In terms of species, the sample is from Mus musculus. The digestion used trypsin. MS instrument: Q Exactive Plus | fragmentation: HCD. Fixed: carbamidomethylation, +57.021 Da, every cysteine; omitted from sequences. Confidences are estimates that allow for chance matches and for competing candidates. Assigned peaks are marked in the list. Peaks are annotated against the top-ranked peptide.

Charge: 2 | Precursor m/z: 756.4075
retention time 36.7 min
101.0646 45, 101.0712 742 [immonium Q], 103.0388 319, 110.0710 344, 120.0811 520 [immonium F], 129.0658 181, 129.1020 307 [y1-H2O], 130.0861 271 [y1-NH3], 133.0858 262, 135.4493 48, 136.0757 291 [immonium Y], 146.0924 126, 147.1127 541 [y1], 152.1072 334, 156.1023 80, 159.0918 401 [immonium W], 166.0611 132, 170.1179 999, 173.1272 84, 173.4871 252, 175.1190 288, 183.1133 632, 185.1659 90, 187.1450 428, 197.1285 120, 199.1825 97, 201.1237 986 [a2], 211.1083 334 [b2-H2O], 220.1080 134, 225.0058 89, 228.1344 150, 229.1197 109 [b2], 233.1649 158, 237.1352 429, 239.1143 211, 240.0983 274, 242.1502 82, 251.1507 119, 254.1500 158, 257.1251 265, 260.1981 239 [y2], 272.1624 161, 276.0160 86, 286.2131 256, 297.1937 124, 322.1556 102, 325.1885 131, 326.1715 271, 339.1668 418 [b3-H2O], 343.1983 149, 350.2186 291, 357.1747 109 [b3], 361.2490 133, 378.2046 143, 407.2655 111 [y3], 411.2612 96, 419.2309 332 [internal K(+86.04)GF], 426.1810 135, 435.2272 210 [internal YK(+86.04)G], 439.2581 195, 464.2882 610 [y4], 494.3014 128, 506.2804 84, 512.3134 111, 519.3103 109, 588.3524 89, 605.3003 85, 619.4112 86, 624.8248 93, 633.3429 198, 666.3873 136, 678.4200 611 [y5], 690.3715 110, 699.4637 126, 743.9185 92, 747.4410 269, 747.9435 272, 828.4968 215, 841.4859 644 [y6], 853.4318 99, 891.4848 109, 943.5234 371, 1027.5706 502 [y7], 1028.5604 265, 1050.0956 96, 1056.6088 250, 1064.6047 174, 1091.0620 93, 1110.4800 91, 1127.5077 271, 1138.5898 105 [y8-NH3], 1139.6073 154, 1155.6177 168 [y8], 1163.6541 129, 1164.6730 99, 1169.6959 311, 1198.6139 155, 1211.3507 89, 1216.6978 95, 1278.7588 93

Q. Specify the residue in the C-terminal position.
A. K (lysine).

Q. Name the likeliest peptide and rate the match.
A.
1. EVQQWYK(+86.04)GFIK (0.90)

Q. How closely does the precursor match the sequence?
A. The calculated m/z is 756.3983, so the error is +12.2 ppm.

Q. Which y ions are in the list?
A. y1, y2, y3, y4, y5, y6, y7 and y8.

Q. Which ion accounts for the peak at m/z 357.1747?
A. The ion b3 accounts for m/z 357.1747: the first 3 residues (EVQ), charge 1+.

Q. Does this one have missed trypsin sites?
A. Zero missed sites.